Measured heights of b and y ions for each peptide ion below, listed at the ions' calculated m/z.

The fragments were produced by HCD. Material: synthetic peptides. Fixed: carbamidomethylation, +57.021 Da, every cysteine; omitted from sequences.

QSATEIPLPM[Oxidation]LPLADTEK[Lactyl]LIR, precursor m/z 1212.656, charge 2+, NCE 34
<peaks>
> 175.119[26%] (y1)
> 216.098[21%] (b2)
> 287.135[16%] (b3)
> 517.225[17%] (b5)
> 601.403[27%] (y4)
> 831.493[74%] (y6)
> 1227.694[100%] (y10)
> 1340.778[23%] (y11)
> 1795.003[17%] (y15)
</peaks>

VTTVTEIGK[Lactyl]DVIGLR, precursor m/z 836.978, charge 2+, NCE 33
<peaks>
> 175.119[13%] (y1)
> 201.123[17%] (b2)
> 288.203[4%] (y2)
> 302.171[11%] (b3)
> 345.224[21%] (y3)
> 401.239[2%] (b4)
> 458.309[10%] (y4)
> 502.287[3%] (b5)
> 521.816[1%] (y9^2)
> 557.377[21%] (y5)
> 631.330[4%] (b6)
> 672.404[17%] (y6)
> 872.520[16%] (y7)
> 929.541[100%] (y8)
> 1042.625[59%] (y9)
> 1171.668[39%] (y10)
> 1272.716[88%] (y11)
> 1371.784[16%] (y12)
> 1472.832[12%] (y13)
</peaks>

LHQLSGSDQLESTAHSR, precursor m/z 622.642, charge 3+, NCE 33
<peaks>
> 175.119[13%] (y1)
> 200.109[4%] (y3^2)
> 235.627[3%] (y4^2)
> 251.150[67%] (b2)
> 262.151[21%] (y2)
> 286.151[4%] (y5^2)
> 329.667[7%] (y6^2)
> 362.193[2%] (b7^2)
> 379.209[34%] (b3)
> 394.188[5%] (y7^2)
> 399.210[18%] (y3)
> 419.706[13%] (b8^2)
> 450.730[4%] (y8^2)
> 470.247[25%] (y4)
> 483.736[6%] (b9^2)
> 492.293[11%] (b4)
> 540.278[3%] (b10^2)
> 571.295[22%] (y5)
> 579.325[9%] (b5)
> 636.346[3%] (b6)
> 644.300[4%] (y12^2)
> 658.327[93%] (y6)
> 687.816[9%] (y13^2)
> 723.378[9%] (b7)
> 744.358[7%] (y14^2)
> 787.369[100%] (y7)
> 808.387[4%] (y15^2)
> 838.405[19%] (b8)
> 900.453[39%] (y8)
> 966.464[44%] (b9)
> 1028.512[9%] (y9)
> 1079.548[6%] (b10)
> 1143.539[4%] (y10)
> 1230.571[3%] (y11)
> 1287.592[4%] (y12)
> 1374.624[16%] (y13)
</peaks>

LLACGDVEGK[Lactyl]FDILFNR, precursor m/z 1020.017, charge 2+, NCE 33
<peaks>
> 175.119[100%] (y1)
> 227.175[26%] (b2)
> 289.162[10%] (y2)
> 436.230[14%] (y3)
> 549.314[13%] (y4)
> 662.398[22%] (y5)
> 915.424[12%] (b9)
> 924.494[11%] (y7)
> 1124.610[13%] (y8)
> 1181.631[48%] (y9)
> 1310.674[39%] (y10)
> 1524.769[11%] (y12)
> 1581.791[15%] (y13)
</peaks>

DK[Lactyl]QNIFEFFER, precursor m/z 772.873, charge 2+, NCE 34
<peaks>
> 175.119[59%] (y1)
> 304.162[10%] (y2)
> 316.150[47%] (b2)
> 444.209[16%] (b3)
> 451.230[14%] (y3)
> 558.252[14%] (b4)
> 598.298[25%] (y4)
> 671.336[8%] (b5)
> 727.341[35%] (y5)
> 874.409[100%] (y6)
> 987.493[27%] (y7)
> 1101.536[78%] (y8)
> 1229.595[56%] (y9)
</peaks>

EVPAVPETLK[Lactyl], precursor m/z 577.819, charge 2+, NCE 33
<peaks>
> 229.118[7%] (b2)
> 330.184[2%] (y5^2)
> 379.718[1%] (y6^2)
> 397.208[1%] (b4)
> 463.763[56%] (y8^2)
> 562.308[2%] (y4)
> 659.361[100%] (y5)
> 758.429[30%] (y6)
> 829.467[25%] (y7)
> 926.519[35%] (y8)
</peaks>

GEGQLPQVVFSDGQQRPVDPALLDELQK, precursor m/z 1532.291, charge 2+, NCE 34
<peaks>
> 372.151[48%] (b4)
> 485.235[33%] (b5)
> 632.325[100%] (y5)
> 745.409[34%] (y6)
</peaks>